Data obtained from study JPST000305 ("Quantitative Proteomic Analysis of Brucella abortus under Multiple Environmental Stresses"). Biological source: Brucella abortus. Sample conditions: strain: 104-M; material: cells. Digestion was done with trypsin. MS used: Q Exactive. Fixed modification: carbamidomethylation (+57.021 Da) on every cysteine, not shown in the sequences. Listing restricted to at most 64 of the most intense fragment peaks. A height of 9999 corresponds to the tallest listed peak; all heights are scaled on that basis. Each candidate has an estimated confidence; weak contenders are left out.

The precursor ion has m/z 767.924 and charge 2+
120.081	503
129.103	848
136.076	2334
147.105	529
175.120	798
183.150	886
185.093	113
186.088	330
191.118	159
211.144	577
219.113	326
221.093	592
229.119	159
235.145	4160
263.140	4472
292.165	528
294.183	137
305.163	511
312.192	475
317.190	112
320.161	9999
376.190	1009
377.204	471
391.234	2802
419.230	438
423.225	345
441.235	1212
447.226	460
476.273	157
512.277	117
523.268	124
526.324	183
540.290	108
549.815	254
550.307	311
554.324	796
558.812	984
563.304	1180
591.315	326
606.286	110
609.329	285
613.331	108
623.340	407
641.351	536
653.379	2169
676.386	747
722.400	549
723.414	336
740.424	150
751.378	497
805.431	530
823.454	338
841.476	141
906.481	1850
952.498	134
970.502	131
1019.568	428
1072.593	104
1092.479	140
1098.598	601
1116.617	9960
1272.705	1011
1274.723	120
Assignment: VYGVPLTEISVTEK, 99%
Monoisotopic mass: 1533.8290 Da
Explained intensity: 78%
Bond coverage: 10 of 13
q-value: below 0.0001
Source protein: Ribonucleoside-diphosphate reductase (nrdE, Q577C8)
Species: Brucella abortus
Residues whose order the peaks leave open: V1-Y2, T12-K14
Labelled peaks:
120.081	503 none
129.103	848 y1-H2O
136.076	2334 imm Y
147.105	529 none
175.120	798 none
183.150	886 internal PL-CO
185.093	113 none
186.088	330 none
191.118	159 none
211.144	577 internal PL
219.113	326 none
221.093	592 internal YG
229.119	159 none
235.145	4160 a2
263.140	4472 b2
292.165	528 a3
294.183	137 internal PLT-H2O
305.163	511 none
312.192	475 internal PLT
317.190	112 none
320.161	9999 b3
376.190	1009 none
377.204	471 y3
391.234	2802 a4
419.230	438 b4
423.225	345 none
441.235	1212 internal PLTE
447.226	460 none
476.273	157 y4
512.277	117 none
523.268	124 none
526.324	183 none
540.290	108 none
549.815	254 none
550.307	311 none
554.324	796 none
558.812	984 y10 2+
563.304	1180 y5
591.315	326 none
606.286	110 none
609.329	285 none
613.331	108 none
623.340	407 none
641.351	536 internal PLTEIS
653.379	2169 none
676.386	747 y6
722.400	549 none
723.414	336 none
740.424	150 none
751.378	497 none
805.431	530 y7
823.454	338 none
841.476	141 none
906.481	1850 y8
952.498	134 none
970.502	131 none
1019.568	428 y9
1072.593	104 none
1092.479	140 none
1098.598	601 y10-H2O
1116.617	9960 y10
1272.705	1011 y12
1274.723	120 none